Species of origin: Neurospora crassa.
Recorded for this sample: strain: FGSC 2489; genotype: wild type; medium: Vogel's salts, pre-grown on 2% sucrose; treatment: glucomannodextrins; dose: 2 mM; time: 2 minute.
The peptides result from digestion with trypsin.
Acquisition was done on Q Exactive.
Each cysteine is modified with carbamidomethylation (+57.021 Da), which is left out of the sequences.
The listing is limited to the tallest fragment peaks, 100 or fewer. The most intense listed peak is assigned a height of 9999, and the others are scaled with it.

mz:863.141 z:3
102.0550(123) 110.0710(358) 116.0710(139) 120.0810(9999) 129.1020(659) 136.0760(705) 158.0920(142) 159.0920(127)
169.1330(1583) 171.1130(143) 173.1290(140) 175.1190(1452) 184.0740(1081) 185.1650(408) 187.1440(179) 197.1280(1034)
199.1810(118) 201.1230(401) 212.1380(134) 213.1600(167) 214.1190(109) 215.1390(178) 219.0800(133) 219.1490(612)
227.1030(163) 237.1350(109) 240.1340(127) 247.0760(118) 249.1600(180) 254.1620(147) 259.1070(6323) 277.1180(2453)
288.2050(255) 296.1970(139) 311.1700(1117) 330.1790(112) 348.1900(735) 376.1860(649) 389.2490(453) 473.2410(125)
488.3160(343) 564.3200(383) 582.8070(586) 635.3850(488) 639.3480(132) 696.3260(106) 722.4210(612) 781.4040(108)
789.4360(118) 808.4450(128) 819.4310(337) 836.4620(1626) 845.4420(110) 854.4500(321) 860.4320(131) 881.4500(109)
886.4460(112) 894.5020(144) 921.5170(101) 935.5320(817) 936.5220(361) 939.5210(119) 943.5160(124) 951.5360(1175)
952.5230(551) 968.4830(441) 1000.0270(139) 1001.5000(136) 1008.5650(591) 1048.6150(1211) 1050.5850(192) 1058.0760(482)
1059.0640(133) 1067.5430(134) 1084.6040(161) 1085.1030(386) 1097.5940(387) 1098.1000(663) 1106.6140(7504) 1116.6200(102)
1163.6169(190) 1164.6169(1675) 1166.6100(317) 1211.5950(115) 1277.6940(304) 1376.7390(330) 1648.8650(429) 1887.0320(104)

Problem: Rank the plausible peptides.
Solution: [+42.0106]-SFVPVNPRPFLQDLVNSFVTIR - almost certain, 99%

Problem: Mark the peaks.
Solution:
102.0550 → a1
120.0810 → imm. F
158.0920 → y1-NH3
169.1330 → internal-VP-CO
173.1290 → internal-VT-CO
175.1190 → y1
185.1650 → internal-LV-CO
187.1440 → internal-TI-CO
197.1280 → internal-VP
201.1230 → internal-VT
213.1600 → internal-LV
214.1190 → internal-VN
215.1390 → internal-TI
254.1620 → internal-PR
259.1070 → b2-H2O
277.1180 → b2
288.2050 → y2
296.1970 → internal-VPV
311.1700 → internal-PVN
348.1900 → a3
376.1860 → b3
389.2490 → y3
473.2410 → b4
488.3160 → y4
635.3850 → y5
722.4210 → y6
819.4310 → y7-NH3
836.4620 → y7
894.5020 → y15-NH3^2
935.5320 → y8
939.5210 → b8
951.5360 → y16^2
1000.0270 → y17-NH3^2
1008.5650 → y17^2
1048.6150 → y9
1058.0760 → y18^2
1097.5940 → y19-H2O^2
1098.1000 → y19-NH3^2
1106.6140 → y19^2
1166.6100 → b10-NH3

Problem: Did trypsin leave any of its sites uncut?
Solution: There are none.

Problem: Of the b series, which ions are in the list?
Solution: b2, b3, b4 and b8.

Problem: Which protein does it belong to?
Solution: Probable small nuclear ribonucleoprotein F (B2O8.190, Q9P5Z8), residues 2 to 23.

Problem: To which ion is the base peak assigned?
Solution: Peak m/z 120.0810 -> imm. F: the immonium ion of phenylalanine.